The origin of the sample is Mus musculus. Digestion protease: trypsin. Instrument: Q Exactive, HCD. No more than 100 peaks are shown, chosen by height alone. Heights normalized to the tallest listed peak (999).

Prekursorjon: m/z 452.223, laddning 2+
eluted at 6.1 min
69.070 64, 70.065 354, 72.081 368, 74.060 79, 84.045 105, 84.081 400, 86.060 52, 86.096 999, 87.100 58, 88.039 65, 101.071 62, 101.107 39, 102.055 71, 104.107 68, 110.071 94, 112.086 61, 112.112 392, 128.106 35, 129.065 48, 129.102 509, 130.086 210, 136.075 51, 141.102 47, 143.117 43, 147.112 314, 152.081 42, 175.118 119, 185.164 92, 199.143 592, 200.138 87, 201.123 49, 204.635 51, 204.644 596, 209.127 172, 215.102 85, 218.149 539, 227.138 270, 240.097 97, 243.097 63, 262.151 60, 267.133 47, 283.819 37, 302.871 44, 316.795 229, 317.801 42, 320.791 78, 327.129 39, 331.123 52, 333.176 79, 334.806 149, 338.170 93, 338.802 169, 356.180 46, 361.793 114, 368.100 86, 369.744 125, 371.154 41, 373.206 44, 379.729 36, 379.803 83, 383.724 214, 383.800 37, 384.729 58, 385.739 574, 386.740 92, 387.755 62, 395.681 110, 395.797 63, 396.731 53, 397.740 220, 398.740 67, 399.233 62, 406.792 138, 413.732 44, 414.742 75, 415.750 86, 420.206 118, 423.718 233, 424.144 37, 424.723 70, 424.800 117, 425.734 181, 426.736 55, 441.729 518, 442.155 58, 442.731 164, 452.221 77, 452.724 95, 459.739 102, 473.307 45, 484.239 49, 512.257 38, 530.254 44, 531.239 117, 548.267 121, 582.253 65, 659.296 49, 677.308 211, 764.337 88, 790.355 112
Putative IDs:
#1 [Delta:H(2)C(2)]-ISEQSDAK, probability 0.85
Theoretical neutral mass: 902.4345 Da; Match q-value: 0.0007; Protein: ATP synthase F(1) complex subunit alpha, mitochondrial (Atp5f1a, Q03265); Neutral mass: 902.431 Da
Matched peaks: [(84.045, "immonium E-H2O"), (84.081, "immonium K-NH3"), (86.096, "immonium L/I"), (87.100, "immonium L/I isotope"), (88.039, "immonium D"), (101.071, "immonium Q"), (101.107, "immonium K"), (102.055, "immonium E"), (112.112, "a1"), (129.102, "y1-H2O"), (130.086, "y1-NH3"), (147.112, "y1"), (199.143, "a2"), (200.138, "y2-H2O"), (201.123, "y2-NH3"), (209.127, "b2-H2O"), (218.149, "y2"), (227.138, "b2"), (331.123, "int QSD"), (333.176, "y3"), (338.170, "b3-H2O"), (356.180, "b3"), (420.206, "y4"), (452.221, "parent 2+"), (484.239, "b4"), (530.254, "y5-H2O"), (531.239, "y5-NH3"), (548.267, "y5"), (659.296, "y6-H2O"), (677.308, "y6"), (764.337, "y7")]